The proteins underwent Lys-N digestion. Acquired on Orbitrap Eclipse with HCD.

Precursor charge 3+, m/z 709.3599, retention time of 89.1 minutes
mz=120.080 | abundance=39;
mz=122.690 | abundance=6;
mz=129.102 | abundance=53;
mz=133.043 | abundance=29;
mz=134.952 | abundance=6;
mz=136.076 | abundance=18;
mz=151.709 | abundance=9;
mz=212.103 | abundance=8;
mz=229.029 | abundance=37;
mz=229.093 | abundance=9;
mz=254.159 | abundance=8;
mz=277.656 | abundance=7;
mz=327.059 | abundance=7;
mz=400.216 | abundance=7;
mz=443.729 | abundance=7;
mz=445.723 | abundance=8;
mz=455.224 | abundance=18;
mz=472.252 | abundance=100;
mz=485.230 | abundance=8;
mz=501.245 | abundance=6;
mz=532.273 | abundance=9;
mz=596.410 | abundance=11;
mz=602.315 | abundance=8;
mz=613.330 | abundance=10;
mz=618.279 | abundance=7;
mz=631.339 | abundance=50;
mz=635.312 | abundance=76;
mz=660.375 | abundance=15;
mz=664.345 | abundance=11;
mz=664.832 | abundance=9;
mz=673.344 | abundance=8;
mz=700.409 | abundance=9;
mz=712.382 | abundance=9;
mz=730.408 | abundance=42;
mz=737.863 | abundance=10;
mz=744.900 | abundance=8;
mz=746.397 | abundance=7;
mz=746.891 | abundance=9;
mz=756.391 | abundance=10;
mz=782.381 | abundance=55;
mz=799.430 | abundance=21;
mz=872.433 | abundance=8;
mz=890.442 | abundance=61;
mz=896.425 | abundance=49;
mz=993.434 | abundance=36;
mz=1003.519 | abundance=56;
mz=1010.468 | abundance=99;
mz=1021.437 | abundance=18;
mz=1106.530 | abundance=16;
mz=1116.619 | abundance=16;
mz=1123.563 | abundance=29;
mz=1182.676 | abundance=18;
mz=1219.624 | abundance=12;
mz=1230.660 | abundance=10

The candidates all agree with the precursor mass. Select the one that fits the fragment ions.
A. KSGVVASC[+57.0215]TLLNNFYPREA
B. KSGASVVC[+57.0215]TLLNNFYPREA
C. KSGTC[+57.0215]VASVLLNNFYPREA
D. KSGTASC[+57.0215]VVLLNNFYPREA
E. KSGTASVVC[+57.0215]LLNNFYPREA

KSGTASVVC[+57.0215]LLNNFYPREA, option E.

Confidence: 0.99
Peak labels: 120.080 -> F immonium, 133.043 -> C(cam) immonium, 136.076 -> Y immonium, 229.093 -> int NN, 254.159 -> int PR, 445.723 -> b9++, 455.224 -> y4-NH3, 472.252 -> y4, 501.245 -> int C[+57.0215]LLN, 532.273 -> b6, 613.330 -> b7-H2O, 618.279 -> y5-NH3, 631.339 -> b7, 635.312 -> y5, 664.345 -> b13-NH3++, 730.408 -> b8, 737.863 -> b14-NH3++, 746.397 -> b14++, 782.381 -> y6, 872.433 -> b9-H2O, 890.442 -> b9, 896.425 -> y7, 993.434 -> y8-NH3, 1003.519 -> b10, 1010.468 -> y8, 1106.530 -> y9-NH3, 1116.619 -> b11, 1123.563 -> y9, 1219.624 -> y10-NH3, 1230.660 -> b12